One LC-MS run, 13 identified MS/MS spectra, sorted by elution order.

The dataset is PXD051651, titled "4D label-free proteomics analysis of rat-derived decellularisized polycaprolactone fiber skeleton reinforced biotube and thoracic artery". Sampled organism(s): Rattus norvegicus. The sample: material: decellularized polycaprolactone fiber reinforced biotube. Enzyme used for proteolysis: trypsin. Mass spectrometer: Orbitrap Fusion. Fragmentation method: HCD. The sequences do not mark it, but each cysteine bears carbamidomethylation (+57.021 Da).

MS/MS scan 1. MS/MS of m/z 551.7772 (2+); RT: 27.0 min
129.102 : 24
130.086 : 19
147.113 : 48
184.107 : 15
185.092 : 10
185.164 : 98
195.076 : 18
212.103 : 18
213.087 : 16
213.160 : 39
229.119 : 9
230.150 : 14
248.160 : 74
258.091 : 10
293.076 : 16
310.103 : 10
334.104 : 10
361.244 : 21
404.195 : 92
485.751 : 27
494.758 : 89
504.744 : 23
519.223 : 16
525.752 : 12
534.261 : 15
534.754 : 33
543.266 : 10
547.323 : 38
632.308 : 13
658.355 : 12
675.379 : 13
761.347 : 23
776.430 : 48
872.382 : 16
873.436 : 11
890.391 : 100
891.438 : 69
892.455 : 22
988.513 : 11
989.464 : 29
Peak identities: 129.10 is y1-H2O; 130.09 is y1-NH3; 147.11 is y1; 185.09 is DP-CO internal; 185.16 is a2; 213.09 is DP internal; 213.16 is b2; 229.12 is VE internal; 258.09 is PC internal; 404.20 is y3; 519.22 is y4; 543.27 is prec-NH3²⁺; 632.31 is y5; 761.35 is y6; 872.38 is y7-H2O; 890.39 is y7; 989.46 is y8
Peptide call: IVEELDPCK (prob. 0.99)
Precursor mass error: +2.0 ppm; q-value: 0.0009; Neutral mass: 1101.540 Da; Order taken from the database: P7-C8
Probable second peptide in the scan: NPDTQWITK, charge 2, m/z 551.78; its peaks: 212.10 is b2; 248.16 is y2; 361.24 is y3; 547.32 is y4; 675.38 is y5; 776.43 is y6; 988.51 is y8

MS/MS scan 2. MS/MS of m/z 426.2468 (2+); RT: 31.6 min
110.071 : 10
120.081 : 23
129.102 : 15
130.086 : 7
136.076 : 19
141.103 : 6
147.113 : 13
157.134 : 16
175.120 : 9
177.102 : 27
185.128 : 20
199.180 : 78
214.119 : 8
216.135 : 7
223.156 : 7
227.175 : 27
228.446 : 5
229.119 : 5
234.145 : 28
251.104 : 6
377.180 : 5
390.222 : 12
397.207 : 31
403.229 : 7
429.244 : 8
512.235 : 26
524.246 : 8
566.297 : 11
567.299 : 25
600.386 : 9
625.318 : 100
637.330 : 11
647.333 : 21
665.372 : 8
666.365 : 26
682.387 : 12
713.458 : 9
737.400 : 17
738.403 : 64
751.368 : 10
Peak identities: 129.10 is y1-H2O; 130.09 is y1-NH3; 136.08 is Imm-Y; 147.11 is y1; 199.18 is a2; 216.14 is y2-H2O; 227.18 is b2; 229.12 is LD internal; 234.15 is y2; 251.10 is YS internal; 397.21 is y3; 625.32 is y5; 738.40 is y6
Peptide call: ILDLYSK (prob. 0.95)
Precursor mass error: -1.1 ppm; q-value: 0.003; Neutral mass: 850.479 Da; Order taken from the database: D3-L4

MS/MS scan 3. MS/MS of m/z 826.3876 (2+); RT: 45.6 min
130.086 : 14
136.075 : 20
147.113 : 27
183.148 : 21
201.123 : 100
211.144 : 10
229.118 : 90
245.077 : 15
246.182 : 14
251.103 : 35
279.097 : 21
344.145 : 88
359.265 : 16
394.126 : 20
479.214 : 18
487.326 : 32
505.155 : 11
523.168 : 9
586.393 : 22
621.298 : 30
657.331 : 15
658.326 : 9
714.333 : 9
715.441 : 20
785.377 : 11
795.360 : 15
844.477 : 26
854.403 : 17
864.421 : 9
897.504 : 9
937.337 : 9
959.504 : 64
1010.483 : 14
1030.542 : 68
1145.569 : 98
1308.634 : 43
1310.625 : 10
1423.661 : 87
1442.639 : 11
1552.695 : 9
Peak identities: 130.09 is y1-NH3; 136.08 is Imm-Y; 147.11 is y1; 201.12 is a2; 229.12 is b2; 245.08 is ED internal; 246.18 is y2; 251.10 is DY-CO internal; 279.10 is DY internal; 344.15 is b3; 359.27 is y3; 394.13 is DYD internal; 487.33 is y4; 523.17 is EDYD internal; 586.39 is y5; 715.44 is y6; 844.48 is y7; 937.34 is b8; 959.50 is y8; 1030.54 is y9; 1145.57 is y10; 1308.63 is y11; 1423.66 is y12; 1552.70 is y13
Peptide call: VEDYDADEEVQLVK (prob. 0.99)
Precursor mass error: -1.1 ppm; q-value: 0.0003; Neutral mass: 1650.761 Da; Order taken from the database: none

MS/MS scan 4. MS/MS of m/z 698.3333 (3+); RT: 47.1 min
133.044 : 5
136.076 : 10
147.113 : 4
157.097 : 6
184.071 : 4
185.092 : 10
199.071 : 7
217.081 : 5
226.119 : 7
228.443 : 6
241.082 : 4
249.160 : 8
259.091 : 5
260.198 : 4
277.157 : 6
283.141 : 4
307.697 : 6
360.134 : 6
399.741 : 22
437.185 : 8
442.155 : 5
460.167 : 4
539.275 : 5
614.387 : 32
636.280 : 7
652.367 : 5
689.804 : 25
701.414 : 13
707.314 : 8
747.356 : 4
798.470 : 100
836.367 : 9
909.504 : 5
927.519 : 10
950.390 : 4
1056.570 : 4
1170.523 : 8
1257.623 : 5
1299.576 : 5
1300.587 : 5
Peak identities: 133.04 is Imm-C(cam); 136.08 is Imm-Y; 147.11 is y1; 157.10 is PS-CO internal; 185.09 is PS internal; 199.07 is SE-H2O internal; 217.08 is SE internal; 241.08 is EE-H2O internal; 249.16 is a2; 259.09 is EE internal; 260.20 is y2; 277.16 is b2; 307.70 is y6²⁺; 360.13 is CAQ internal; 399.74 is y8²⁺; 437.19 is b3; 614.39 is y6; 636.28 is b5; 701.41 is y7; 707.31 is b6; 798.47 is y8; 836.37 is b7; 909.50 is y9-H2O; 927.52 is y9; 950.39 is b9; 1056.57 is y10; 1257.62 is y13
Peptide call: LYCAQAEGGSEEPSPSGILK (prob. 0.99)
Precursor mass error: -0.1 ppm; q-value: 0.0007; Neutral mass: 2091.978 Da; Order taken from the database: L1-Y2, A4-Q5, P15-I18

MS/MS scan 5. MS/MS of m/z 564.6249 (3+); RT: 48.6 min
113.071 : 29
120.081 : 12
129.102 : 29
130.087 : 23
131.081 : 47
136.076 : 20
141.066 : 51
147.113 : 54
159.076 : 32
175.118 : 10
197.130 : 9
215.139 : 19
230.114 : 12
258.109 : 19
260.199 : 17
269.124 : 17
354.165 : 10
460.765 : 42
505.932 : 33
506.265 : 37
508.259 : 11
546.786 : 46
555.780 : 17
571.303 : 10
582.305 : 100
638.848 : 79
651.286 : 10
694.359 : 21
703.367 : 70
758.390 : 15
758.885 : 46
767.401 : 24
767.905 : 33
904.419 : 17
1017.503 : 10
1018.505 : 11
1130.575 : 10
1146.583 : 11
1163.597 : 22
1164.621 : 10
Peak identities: 120.08 is Imm-F; 129.10 is y1-H2O; 130.09 is y1-NH3; 131.08 is a2; 141.07 is b2-H2O; 147.11 is y1; 159.08 is b2; 230.11 is TQ internal; 258.11 is QE internal; 260.20 is y2; 269.12 is b3-H2O; 460.77 is y7²⁺; 546.79 is y9²⁺; 582.31 is y10²⁺; 638.85 is y11²⁺; 651.29 is b12-H2O²⁺; 694.36 is y12-H2O²⁺; 703.37 is y12²⁺; 758.39 is y13-H2O²⁺; 758.89 is y13-NH3²⁺; 767.40 is y13²⁺; 767.91 is y13²⁺ iso1; 1018.51 is y8-NH3; 1146.58 is y10-NH3; 1163.60 is y10
Peptide call: GTQEIAGDDRFELIK (prob. 0.99)
Precursor mass error: +0.2 ppm; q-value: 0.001; Neutral mass: 1690.853 Da; Order taken from the database: G1-T2, G7-D8, D9-L13

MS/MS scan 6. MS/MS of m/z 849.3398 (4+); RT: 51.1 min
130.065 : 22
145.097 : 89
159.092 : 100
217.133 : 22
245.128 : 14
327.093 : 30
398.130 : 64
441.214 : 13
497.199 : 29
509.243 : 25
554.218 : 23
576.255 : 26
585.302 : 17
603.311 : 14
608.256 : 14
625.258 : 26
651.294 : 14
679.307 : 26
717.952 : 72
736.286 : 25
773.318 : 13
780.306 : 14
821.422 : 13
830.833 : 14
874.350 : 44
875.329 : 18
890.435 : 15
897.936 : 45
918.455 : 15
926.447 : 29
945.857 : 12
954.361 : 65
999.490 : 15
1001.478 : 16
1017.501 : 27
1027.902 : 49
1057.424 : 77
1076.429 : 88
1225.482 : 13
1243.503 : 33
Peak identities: 159.09 is Imm-W; 217.13 is PF-CO internal; 245.13 is PF internal; 554.22 is y13³⁺; 576.26 is y5; 717.95 is y17³⁺; 736.29 is y6; 773.32 is y12²⁺; 830.83 is y13²⁺; 874.35 is y14²⁺; 945.86 is y15-NH3²⁺; 954.36 is y15²⁺; 1027.90 is y16²⁺; 1057.42 is b9; 1076.43 is y17²⁺; 1225.48 is b10-H2O; 1243.50 is b10
Peptide call: (-17.03)-QPSQCKETDWPFCSDEDWNHKCPSGCR (prob. 0.90)
Precursor mass error: -0.9 ppm; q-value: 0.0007; Neutral mass: 3393.330 Da; Order taken from the database: Q1-D9, E16-K21, P23-R27

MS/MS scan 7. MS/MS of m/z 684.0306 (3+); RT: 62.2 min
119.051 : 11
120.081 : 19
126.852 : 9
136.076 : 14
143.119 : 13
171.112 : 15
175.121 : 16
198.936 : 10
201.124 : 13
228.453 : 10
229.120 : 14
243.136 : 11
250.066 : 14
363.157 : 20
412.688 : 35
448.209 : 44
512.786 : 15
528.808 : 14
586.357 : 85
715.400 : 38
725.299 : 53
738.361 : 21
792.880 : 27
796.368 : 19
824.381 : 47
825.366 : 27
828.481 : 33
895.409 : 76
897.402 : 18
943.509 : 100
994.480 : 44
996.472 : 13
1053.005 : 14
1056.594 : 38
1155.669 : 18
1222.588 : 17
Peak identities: 143.12 is VA-CO internal; 171.11 is VA internal; 201.12 is LD-CO internal; 229.12 is LD internal; 243.14 is IE internal; 363.16 is b6²⁺; 412.69 is b7²⁺; 448.21 is b8²⁺; 528.81 is y9²⁺; 586.36 is y5; 715.40 is y6; 725.30 is b6; 824.38 is b7; 828.48 is y7; 895.41 is b8; 943.51 is y8; 994.48 is b9; 1056.59 is y9; 1155.67 is y10; 1222.59 is b11
Peptide call: IHECGQVAVLDIEPQTLK (prob. 0.90)
Precursor mass error: +6.6 ppm; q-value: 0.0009; Neutral mass: 2049.070 Da; Order taken from the database: I1-Q6, P14-K18

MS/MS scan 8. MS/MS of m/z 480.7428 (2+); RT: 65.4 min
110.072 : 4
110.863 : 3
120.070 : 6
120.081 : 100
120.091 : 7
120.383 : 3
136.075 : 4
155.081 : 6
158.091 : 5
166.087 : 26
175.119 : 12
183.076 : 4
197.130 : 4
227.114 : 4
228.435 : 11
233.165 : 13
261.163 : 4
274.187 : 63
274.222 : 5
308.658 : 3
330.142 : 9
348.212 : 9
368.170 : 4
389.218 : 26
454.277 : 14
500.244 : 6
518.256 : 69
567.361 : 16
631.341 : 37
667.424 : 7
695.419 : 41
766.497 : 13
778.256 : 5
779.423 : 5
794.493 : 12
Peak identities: 120.08 is Imm-F; 155.08 is a2; 158.09 is y1-NH3; 175.12 is y1; 183.08 is b2; 274.19 is y2; 330.14 is b3; 389.22 is y3; 500.24 is y4-H2O; 518.26 is y4; 631.34 is y5
Peptide call: (-17.03)-QAFLEDVR (prob. 0.99)
Precursor mass error: -0.2 ppm; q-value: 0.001; Neutral mass: 959.471 Da; Order taken from the database: Q1-A2

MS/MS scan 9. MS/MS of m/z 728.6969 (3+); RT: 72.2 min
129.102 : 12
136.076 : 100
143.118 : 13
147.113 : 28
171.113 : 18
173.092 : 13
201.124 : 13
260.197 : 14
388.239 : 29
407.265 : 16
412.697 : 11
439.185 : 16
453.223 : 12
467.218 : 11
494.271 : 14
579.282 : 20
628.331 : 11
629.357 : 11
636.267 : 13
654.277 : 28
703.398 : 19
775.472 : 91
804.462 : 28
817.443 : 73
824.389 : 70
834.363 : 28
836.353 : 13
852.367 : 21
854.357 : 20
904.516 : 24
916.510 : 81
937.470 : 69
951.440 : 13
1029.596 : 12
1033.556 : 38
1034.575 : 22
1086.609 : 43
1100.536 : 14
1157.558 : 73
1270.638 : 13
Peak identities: 129.10 is y1-H2O; 147.11 is y1; 173.09 is a2; 260.20 is y2; 388.24 is y7²⁺; 407.27 is y3; 439.19 is PPED internal; 654.28 is PPEDQS internal; 775.47 is y7; 854.36 is b8; 904.52 is y8; 1033.56 is y9
Peptide call: EAPPEDQSPTVEEPTGLFLK (prob. 0.90)
Precursor mass error: +2.5 ppm; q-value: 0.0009; Neutral mass: 2183.069 Da; Order taken from the database: E1-S8, P9-V11, P14-L17

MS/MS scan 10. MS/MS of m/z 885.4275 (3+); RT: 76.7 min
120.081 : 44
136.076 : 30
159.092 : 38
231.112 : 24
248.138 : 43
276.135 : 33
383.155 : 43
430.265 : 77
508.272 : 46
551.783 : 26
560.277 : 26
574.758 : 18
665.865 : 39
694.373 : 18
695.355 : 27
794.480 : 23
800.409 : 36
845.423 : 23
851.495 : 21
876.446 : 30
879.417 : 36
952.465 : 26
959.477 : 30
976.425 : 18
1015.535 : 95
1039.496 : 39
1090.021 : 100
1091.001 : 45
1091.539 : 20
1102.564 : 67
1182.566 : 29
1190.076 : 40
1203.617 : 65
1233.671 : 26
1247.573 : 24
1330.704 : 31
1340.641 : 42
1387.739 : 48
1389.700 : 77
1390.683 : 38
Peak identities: 120.08 is Imm-F; 159.09 is Imm-W; 248.14 is a2; 276.14 is b2; 508.27 is y8²⁺; 551.78 is y9²⁺; 560.28 is b5-NH3; 695.36 is y11²⁺; 845.42 is y14²⁺; 879.42 is prec-H2O³⁺; 959.48 is y16²⁺; 1015.54 is y8; 1039.50 is y17²⁺; 1090.02 is y18²⁺; 1102.56 is y9; 1190.08 is y20²⁺; 1203.62 is y10; 1247.57 is b11-H2O; 1389.70 is y11
Peptide call: QFSITCEVNSVWTSPQDVCIRK (prob. 0.90)
Precursor mass error: -0.8 ppm; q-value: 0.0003; Neutral mass: 2653.261 Da; Order taken from the database: Q1-F2, S3-I4, E7-V8, N9-V11, P15-K22

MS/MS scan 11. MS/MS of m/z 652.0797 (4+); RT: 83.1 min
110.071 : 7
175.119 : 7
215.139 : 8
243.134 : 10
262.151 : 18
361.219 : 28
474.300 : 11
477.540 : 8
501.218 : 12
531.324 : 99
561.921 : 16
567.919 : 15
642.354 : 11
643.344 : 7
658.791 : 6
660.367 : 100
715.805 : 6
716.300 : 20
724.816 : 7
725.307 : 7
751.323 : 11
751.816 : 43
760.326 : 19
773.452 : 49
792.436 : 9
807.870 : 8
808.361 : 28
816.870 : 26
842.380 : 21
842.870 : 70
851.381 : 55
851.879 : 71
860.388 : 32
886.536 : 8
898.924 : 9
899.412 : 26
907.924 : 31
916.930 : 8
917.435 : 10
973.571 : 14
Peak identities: 110.07 is Imm-H; 175.12 is y1; 215.14 is LE-CO internal; 243.13 is LE internal; 262.15 is y2; 361.22 is y3; 474.30 is y4; 531.32 is y5; 642.35 is y6-H2O; 643.34 is y6-NH3; 658.79 is b15-NH3²⁺; 660.37 is y6; 715.81 is b16-H2O²⁺; 716.30 is b16-NH3²⁺; 724.82 is b16²⁺; 751.32 is b17-H2O²⁺; 751.82 is b17-NH3²⁺; 760.33 is b17²⁺; 773.45 is y7; 807.87 is b18-H2O²⁺; 808.36 is b18-NH3²⁺; 816.87 is b18²⁺; 851.38 is b19-H2O²⁺; 851.88 is b19-NH3²⁺; 860.39 is b19²⁺; 886.54 is y8; 907.92 is b20-H2O²⁺; 916.93 is b20²⁺; 917.44 is b20²⁺ iso1; 973.57 is y9
Peptide call: QGAAGHGGGSSLSHEDALSLLEGLVSR (prob. 0.90)
Precursor mass error: +0.2 ppm; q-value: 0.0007; Neutral mass: 2604.290 Da; Order taken from the database: Q1-D16

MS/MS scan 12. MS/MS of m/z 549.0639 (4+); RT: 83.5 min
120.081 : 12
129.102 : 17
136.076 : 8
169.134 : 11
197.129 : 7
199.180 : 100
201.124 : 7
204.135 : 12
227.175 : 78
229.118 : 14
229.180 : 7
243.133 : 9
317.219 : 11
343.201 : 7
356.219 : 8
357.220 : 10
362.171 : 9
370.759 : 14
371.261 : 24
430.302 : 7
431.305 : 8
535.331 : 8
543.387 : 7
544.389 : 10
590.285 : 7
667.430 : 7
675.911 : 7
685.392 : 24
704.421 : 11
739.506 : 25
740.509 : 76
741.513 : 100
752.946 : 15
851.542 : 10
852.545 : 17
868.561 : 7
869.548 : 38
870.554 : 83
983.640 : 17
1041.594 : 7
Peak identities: 120.08 is Imm-F; 201.12 is a2; 229.12 is b2; 343.20 is y6²⁺; 535.33 is y15³⁺; 590.29 is b5; 675.91 is y12²⁺; 685.39 is y6; 704.42 is y13²⁺; 752.95 is y14²⁺; 1041.59 is y9
Peptide call: VEVFDVPGPVLDLKPVVTNR (prob. 0.90)
Precursor mass error: +2.7 ppm; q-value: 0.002; Neutral mass: 2192.226 Da; Order taken from the database: V1-E2, V3-D5, P9-L11, D12-K14, P15-R20
Probable second peptide in the scan: LLEPVLLLGK, charge 2, m/z 547.86; its peaks: 204.14 is y2; 227.18 is b2; 317.22 is y3; 356.22 is b3; 430.30 is y4; 543.39 is y5; 739.51 is y7

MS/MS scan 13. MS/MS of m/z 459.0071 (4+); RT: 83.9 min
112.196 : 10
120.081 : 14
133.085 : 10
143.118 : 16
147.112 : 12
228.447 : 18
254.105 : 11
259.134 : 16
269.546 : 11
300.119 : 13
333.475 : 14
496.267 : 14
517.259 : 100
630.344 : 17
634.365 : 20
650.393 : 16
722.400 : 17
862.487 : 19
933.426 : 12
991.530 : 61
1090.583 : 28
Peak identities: 147.11 is y1; 259.13 is y5²⁺; 300.12 is PDS internal; 496.27 is b9²⁺; 517.26 is y5; 630.34 is y6; 634.37 is b6; 862.49 is b8; 991.53 is b9; 1090.58 is b10
Peptide call: NGVIHLIDEVLIPDSAK (prob. 0.90)
Precursor mass error: -2.8 ppm; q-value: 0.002; Neutral mass: 1831.999 Da; Order taken from the database: N1-L6, I7-D8, P13-A16